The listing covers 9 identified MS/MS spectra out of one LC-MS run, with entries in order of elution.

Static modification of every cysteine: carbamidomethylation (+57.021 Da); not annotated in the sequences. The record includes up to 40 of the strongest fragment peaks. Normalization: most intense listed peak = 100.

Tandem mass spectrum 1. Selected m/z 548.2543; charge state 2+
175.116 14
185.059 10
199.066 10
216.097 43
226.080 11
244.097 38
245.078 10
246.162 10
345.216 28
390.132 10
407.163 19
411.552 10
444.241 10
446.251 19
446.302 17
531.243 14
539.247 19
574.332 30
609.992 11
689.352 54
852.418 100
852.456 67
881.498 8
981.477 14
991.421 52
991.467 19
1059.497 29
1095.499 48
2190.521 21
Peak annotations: 175.12 (y1 +R); 246.16 (y2 +A); 345.22 (y3 +V); 574.33 (y5 +QT); 689.35 (y6 +D); 852.42 (y7 +Y); 981.48 (y8 +E); 244.10 (b2 +NE); 407.16 (b3 +Y); 226.08 (b2-18); 390.13 (b3-17); 216.10 (a2); 539.25 (prec-18(2+)); 1095.50 (prec)
Candidate sequences:
  NEYDQTVAR - 0.99
Mods: none

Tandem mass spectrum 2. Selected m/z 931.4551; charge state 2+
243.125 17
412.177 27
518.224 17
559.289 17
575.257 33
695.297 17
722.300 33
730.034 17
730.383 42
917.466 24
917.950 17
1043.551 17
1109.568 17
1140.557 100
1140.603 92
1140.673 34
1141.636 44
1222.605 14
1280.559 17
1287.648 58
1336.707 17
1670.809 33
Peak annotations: 730.38 (y6); 1043.55 (y9 +PTD); 1140.60 (y10 +P); 1287.65 (y11 +F); 412.18 (b4); 575.26 (b5 +Y); 722.30 (b6 +F); 1670.81 (b15-17); 518.22 (internal-PQEY)
Candidate sequences:
  GPQEYFPPTDVEVVER - 0.90
Mods: none
Protein's organism: Opisthorchis viverrini

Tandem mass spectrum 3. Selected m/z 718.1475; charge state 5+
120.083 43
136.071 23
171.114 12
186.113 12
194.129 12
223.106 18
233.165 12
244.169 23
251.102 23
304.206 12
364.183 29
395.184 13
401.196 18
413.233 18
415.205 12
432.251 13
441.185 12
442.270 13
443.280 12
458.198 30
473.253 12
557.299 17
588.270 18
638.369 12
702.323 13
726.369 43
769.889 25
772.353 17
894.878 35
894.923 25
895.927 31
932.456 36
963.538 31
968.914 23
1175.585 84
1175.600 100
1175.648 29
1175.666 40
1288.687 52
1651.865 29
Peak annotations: 244.17 (y2 +PK); 638.37 (y5 +HEK); 963.54 (y8 +EPV); 1175.60 (y10 +PD); 1288.69 (y11 +L); 726.37 (y12(2+) +Y); 769.89 (y13(2+) +S); 1651.87 (y14 +L); 458.20 (b4); 894.88 (b16(2+)); 473.25 (y8-18(2+)); 223.11 (internal-SY-28); 251.10 (internal-SY); 364.18 (internal-LSY); 413.23 (internal-VVVD); 120.08 (F immonium)
Candidate sequences:
  CPTVVVDESDREGTNEFLSYLPDEPVHEKPK - 0.90
Mods: only the fixed ones

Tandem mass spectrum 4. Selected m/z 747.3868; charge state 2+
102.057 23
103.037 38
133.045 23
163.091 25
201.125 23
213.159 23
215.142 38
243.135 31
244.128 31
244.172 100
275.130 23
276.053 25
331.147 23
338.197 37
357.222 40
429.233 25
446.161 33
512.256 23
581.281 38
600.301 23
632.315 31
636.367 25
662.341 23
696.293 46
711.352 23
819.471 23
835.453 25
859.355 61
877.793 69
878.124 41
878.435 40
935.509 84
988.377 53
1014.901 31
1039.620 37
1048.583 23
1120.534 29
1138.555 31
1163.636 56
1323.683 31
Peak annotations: 244.17 (y2 +PK); 935.51 (y8); 1048.58 (y9 +L); 1163.64 (y10 +D); 1323.68 (y11 +C); 662.34 (y11(2+)); 331.15 (b3 +GIC); 446.16 (b4 +D); 1120.53 (b10-17); 133.05 (C(cam) immonium)
Candidate sequences:
  GICDLTNSIYIPK - 0.90
Mods: only the fixed ones
Protein's organism: Opisthorchis viverrini

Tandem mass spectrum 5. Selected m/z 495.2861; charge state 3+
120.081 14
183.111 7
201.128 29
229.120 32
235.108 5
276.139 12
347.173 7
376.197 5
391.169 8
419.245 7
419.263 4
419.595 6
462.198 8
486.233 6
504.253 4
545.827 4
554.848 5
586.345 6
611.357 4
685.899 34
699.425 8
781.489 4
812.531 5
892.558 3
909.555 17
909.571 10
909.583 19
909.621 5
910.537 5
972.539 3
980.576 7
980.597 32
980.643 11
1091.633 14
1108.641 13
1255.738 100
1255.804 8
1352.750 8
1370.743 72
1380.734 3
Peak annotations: 586.35 (y4); 699.43 (y5 +I); 812.53 (y6 +I); 909.57 (y7 +P); 980.60 (y8 +A); 1108.64 (y9 +Q); 554.85 (y9(2+)); 1255.74 (y10 +F); 419.25 (y10(3+)); 1370.74 (y11 +D); 685.90 (y11(2+)); 229.12 (b2 +ID); 376.20 (b3 +F); 504.25 (b4 +Q); 892.56 (y7-17); 1091.63 (y9-17); 1352.75 (y11-18); 486.23 (b4-18); 201.13 (a2); 276.14 (internal-FQ); 347.17 (internal-FQA); 391.17 (internal-DFQ); 462.20 (internal-DFQA); 120.08 (F immonium)
Candidate sequences:
  IDFQAPIIRPWK - 0.99
Mods: none
Protein's organism: Opisthorchis viverrini

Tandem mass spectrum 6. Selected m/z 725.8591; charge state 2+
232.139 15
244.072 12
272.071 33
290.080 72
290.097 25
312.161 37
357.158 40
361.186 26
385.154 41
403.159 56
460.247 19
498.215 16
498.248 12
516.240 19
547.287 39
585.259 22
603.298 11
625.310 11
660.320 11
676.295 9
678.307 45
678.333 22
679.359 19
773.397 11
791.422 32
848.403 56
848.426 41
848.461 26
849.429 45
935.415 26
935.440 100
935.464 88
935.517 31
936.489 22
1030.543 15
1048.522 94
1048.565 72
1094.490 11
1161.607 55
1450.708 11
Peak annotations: 232.14 (y2 +GR); 361.19 (y3 +E); 460.25 (y4 +V); 547.29 (y5 +S); 678.33 (y6 +M); 791.42 (y7 +L); 848.43 (y8 +G); 935.46 (y9 +S); 1048.57 (y10 +L); 1161.61 (y11 +I); 290.08 (b2 +EC); 403.16 (b3 +I); 516.24 (b4 +L); 603.30 (b5 +S); 660.32 (b6 +G); 773.40 (b7 +L); 1030.54 (y10-18); 272.07 (b2-18); 385.15 (b3-18); 498.25 (b4-18); 585.26 (b5-18); 1450.71 (prec); 849.43 (y8 13C)
Candidate sequences:
  ECILSGLMSVEGR - 0.99
Mods: only the fixed ones
Protein's organism: Opisthorchis viverrini

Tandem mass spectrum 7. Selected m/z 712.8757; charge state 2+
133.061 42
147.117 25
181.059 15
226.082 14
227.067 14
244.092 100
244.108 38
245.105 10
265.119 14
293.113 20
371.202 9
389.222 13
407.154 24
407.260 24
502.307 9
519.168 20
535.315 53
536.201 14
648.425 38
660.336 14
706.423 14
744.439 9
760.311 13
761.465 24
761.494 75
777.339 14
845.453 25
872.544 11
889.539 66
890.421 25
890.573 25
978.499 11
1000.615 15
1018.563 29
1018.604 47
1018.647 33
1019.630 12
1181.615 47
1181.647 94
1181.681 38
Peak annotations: 147.12 (y1 +K); 407.26 (y3 +FI); 535.32 (y4 +Q); 648.43 (y5 +L); 761.49 (y6 +I); 889.54 (y7 +Q); 1018.60 (y8 +E); 1181.65 (y9 +Y); 244.09 (b2 +DQ); 407.15 (b3 +Y); 536.20 (b4 +E); 777.34 (b6 +QI); 890.42 (b7 +L); 744.44 (y6-17); 872.54 (y7-17); 1000.62 (y8-18); 226.08 (b2-18); 227.07 (b2-17); 519.17 (b4-17); 760.31 (b6-17); 265.12 (internal-YE-28); 293.11 (internal-YE); 389.22 (internal-LQF); 502.31 (internal-ILQF)
Candidate sequences:
  DQYEQILQFIK - 0.99
Mods: none

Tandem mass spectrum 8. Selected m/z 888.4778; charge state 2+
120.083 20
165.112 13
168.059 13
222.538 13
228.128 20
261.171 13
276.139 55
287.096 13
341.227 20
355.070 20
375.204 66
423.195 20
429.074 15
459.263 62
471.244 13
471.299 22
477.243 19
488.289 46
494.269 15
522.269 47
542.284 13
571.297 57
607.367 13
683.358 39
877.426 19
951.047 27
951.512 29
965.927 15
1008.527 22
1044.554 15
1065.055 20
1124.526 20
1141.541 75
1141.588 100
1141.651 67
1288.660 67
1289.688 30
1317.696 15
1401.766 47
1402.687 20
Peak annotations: 459.26 (y4); 1044.55 (y9); 1141.59 (y10 +P); 571.30 (y10(2+)); 1288.66 (y11 +F); 1401.77 (y12 +I); 276.14 (b2 +FQ); 375.20 (b3 +V); 488.29 (b4 +I); 1317.70 (b11); 471.24 (b4-17); 423.20 (internal-PPNN); 683.36 (internal-PPNNFL); 120.08 (F immonium)
Candidate sequences:
  FQVIFPPNNFLPTNK - 0.90
Mods: none
Protein's organism: Opisthorchis viverrini

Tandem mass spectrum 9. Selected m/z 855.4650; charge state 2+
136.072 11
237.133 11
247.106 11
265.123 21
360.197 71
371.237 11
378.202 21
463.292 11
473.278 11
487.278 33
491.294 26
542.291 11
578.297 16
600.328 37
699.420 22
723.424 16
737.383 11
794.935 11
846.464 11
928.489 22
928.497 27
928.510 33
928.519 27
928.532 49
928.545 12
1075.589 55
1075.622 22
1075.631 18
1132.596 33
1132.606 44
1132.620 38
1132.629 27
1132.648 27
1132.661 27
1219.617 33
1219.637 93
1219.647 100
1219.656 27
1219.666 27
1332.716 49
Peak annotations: 487.28 (y4); 600.33 (y5 +I); 699.42 (y6 +V); 928.52 (y8 +TQ); 1075.59 (y9 +F); 1132.61 (y10 +G); 1219.65 (y11 +S); 1332.72 (y12 +L); 723.42 (y13(2+) +L); 265.12 (b2 +YT); 378.20 (b3 +L); 491.29 (b4 +L); 578.30 (b5 +S); 247.11 (b2-18); 360.20 (b3-18); 473.28 (b4-18); 136.07 (a1); 463.29 (a4); 846.46 (prec-18(2+))
Candidate sequences:
  YTLLSGFTQVITNPR - 0.99
Mods: none

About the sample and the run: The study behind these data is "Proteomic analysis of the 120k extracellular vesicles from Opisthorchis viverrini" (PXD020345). The material is from Opisthorchis viverrini. Sample conditions: material: 120k extracellular vesicles from adult worm excretory/secretory products; medium: RPMI 1640 with 1% glucose; extract: intravesicular cargo proteins (sonication release); fraction: gel slice 3. The sample was digested using trypsin. The mass spectrometer was TripleTOF 6600.